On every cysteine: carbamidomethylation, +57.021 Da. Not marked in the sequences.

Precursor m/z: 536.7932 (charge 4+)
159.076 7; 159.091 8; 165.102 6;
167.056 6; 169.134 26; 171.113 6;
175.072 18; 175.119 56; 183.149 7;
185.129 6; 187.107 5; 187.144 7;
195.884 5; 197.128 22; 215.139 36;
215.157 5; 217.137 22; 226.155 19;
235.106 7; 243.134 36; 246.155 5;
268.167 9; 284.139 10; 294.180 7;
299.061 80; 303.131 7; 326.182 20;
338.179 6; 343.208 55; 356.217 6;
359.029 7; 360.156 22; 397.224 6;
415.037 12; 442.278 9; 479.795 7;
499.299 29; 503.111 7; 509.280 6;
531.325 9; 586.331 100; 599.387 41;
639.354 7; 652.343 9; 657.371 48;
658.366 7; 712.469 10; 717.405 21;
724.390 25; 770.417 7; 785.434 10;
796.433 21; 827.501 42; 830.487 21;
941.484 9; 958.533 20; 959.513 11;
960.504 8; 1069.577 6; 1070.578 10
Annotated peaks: y1 = 175.119, y2 = 246.155, y3 = 343.208, y4 = 442.278, y5 = 499.299, y6 = 586.331, y7 = 657.371, b2 = 175.072, b7 = 796.433, b8 = 959.513, y3-NH3 = 326.182, y7-H2O = 639.354, b8-H2O = 941.484, VPA internal = 268.167, TSN internal = 303.131, PWI internal = 397.224, PKPWIY internal = 785.434, imm. W = 159.091
Suggested sequence: SSPKPWIYLTSNLASGVPAR (firm, 99%)
Modified residues: none
Calculated monoisotopic mass: 2143.1426 Da
Intensity explained: 40%
Backbone bonds with an ion: 10 of 19
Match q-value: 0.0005
Precursor neutral mass: 2143.144 Da
Order not shown by the fragments: P3-I7, L9-L13

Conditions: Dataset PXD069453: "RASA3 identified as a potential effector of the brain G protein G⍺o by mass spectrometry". Source organism: Mus musculus. Proteins were cut into peptides with trypsin. The instrument in this experiment was Q Exactive Plus.